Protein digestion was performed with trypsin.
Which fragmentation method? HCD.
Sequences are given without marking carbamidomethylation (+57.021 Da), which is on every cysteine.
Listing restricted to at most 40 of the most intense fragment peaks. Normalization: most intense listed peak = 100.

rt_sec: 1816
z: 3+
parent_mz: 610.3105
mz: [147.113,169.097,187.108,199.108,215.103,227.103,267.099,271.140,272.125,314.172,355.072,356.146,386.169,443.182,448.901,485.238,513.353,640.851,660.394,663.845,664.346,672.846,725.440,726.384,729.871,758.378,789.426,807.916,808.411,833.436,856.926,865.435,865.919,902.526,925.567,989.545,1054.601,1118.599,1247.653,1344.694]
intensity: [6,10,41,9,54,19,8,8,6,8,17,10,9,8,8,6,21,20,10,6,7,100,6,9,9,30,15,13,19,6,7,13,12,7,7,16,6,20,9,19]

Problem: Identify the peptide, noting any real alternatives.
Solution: VDVGNPEESLEM[Oxidation]PLRK (high, 99%)

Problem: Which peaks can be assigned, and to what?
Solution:
y1: 147.11
y4: 513.35
y5: 660.39
y6: 789.43
y7: 902.53
y8: 989.55
y9: 1118.60
y10: 1247.65
y11: 1344.69
y11^2+: 672.85
y12^2+: 729.87
y13^2+: 758.38
y14^2+: 807.92
y15^2+: 865.44
b2: 215.10
b3: 314.17
b5: 485.24
y9-CH4SO: 1054.60
y11-CH4SO^2+: 640.85
y11-H2O^2+: 663.85
y13-CH4SO^2+: 726.38
y15-NH3^2+: 856.93
a2: 187.11
int. PE-CO: 199.11
int. PE: 227.10
int. VGN: 271.14
int. DVG: 272.13
int. PEE: 356.15
int. DVGN: 386.17
int. PEES: 443.18
y11-H2O^2+ isotope: 664.35
y14^2+ isotope: 808.41

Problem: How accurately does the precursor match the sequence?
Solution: Expected m/z 610.3085; deviation +3.3 ppm.